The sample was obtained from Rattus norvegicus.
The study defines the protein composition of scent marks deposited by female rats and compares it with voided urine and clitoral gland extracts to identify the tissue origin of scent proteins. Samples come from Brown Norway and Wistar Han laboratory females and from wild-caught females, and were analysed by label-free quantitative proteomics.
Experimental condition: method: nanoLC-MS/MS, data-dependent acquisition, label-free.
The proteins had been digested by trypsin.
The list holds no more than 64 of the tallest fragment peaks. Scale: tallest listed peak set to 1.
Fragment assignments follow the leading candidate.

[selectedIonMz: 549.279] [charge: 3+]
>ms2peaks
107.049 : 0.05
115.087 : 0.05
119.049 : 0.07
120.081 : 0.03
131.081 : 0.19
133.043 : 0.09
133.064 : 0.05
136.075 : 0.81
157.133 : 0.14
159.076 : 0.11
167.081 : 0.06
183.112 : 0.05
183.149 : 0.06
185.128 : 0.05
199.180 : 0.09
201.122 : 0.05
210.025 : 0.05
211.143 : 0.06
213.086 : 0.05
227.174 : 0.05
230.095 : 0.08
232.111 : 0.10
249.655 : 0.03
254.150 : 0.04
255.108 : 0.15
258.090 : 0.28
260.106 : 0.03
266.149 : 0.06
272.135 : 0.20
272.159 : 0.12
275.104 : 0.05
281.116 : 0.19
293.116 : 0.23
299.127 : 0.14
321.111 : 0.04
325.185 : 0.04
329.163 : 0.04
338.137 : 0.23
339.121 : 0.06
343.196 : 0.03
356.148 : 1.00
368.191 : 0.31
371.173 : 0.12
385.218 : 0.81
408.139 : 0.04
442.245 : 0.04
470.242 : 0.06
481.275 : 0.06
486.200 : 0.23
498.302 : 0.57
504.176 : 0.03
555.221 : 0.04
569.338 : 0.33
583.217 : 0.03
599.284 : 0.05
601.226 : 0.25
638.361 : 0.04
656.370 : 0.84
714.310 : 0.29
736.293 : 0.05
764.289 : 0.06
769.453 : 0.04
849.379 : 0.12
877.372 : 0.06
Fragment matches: 272.135: y(2)+ | 385.218: y(3)+ | 498.302: y(4)+ | 249.655: y(4)++ | 569.338: y(5)+ | 656.370: y(6)+ | 769.453: y(7)+ | 211.143: b(2)+ | 371.173: b(3)+ | 470.242: b(4)+ | 599.284: b(5)+ | 714.310: b(6)+ | 877.372: b(7)+ | 255.108: y(2)-NH3+ | 368.191: y(3)-NH3+ | 481.275: y(4)-NH3+ | 638.361: y(6)-H2O+ | 183.149: a(2)+ | 442.245: a(4)+ | 849.379: a(7)+ | 131.081: internal SA-CO | 157.133: internal AI-CO | 159.076: internal SA | 183.112: internal LS-H2O | 185.128: internal AI | 199.180: internal IL-CO | 201.122: internal LS | 227.174: internal IL | 230.095: internal PC[Carbamidomethyl]-CO | 232.111: internal C[Carbamidomethyl]V-CO | 254.150: internal LSA-H2O | 258.090: internal PC[Carbamidomethyl] | 260.106: internal C[Carbamidomethyl]V | 272.159: internal LSA | 408.139: internal EDY | 486.200: internal PC[Carbamidomethyl]VE | 504.176: internal C[Carbamidomethyl]VED | 601.226: internal PC[Carbamidomethyl]VED | 764.289: internal PC[Carbamidomethyl]VEDY | 133.043: imm. C(cam) | 136.075: imm. Y
Shortlist:
1) LPC[Carbamidomethyl]VEDYLSAILN[Ammonia-loss]R: moderate
Neutral mass: 1644.815 Da